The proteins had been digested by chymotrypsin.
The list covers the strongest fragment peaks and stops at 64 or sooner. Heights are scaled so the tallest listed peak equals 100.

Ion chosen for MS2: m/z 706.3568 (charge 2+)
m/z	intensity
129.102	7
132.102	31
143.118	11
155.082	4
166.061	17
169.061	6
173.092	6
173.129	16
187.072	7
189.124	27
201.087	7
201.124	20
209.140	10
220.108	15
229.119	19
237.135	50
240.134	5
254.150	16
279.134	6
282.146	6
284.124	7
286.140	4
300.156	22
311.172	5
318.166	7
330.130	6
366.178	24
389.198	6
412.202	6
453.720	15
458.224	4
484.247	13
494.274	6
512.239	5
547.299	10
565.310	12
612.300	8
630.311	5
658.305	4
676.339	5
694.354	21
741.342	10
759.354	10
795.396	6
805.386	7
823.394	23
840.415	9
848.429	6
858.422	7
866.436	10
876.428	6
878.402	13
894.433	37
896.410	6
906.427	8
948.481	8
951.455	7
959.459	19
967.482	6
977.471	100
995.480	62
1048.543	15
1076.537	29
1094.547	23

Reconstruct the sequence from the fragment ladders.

From precursor m/z 706.3568 and charge 2+, the neutral mass comes to 1410.699 Da.

y ions, from the C-terminus, starting at water plus a proton (19.018):
y1 132.102: +113.084 = L/I
y2 189.124: +57.022 = G
y3 318.166: +129.042 = E
Difference between MH+ and the last y ion: 1093.54 = unidentified residues

b series, read from the N-terminus, starting from a proton (1.007):
b2 237.135: +236.128 = a mass that would fit H + V
b3 366.178: +129.043 = E
b4 494.274: +128.096 = K
b5 565.310: +71.036 = A
b6 694.354: +129.044 = E
b7 823.394: +129.040 = E
b8 894.433: +71.039 = A
b9 995.480: +101.047 = T
b10 1094.547: +99.067 = V
What is left from the last b ion to MH+ less water: 299.15 = a mass that would fit L/I + W

That gives [236.128 Da]EKAEEATVEGL; these steps do not settle the rest. L stands for leucine or isoleucine, which have the same mass.

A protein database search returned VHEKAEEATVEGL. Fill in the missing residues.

VH weighs 236.127, for the gap of 236.128.
The peptide's calculated mass is 1410.699 Da.

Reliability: 99%
Fragment matches:
b9-18	977.471
b9	995.480
b2	237.135
b8	894.433
y1	132.102
b10-18	1076.537
y2	189.124
b3	366.178
b7	823.394
b10	1094.547
y3-18	300.156
b6	694.354
internal TV	201.124
internal VE	229.119
internal TV-28	173.129
b5	565.310
a2	209.140
a8	866.436
b5-18	547.299
b11^2	612.300
y3	318.166
b7-18	805.386
internal AE	201.087
internal EG	187.072
b4	494.274
internal AT	173.092
a7	795.396
internal EG-18	169.061
b8-18	876.428
b7^2	412.202
a9	967.482
internal AEE	330.130
b6-18	676.339
internal AT-18	155.082
internal EKAE	458.224
internal VEG	286.140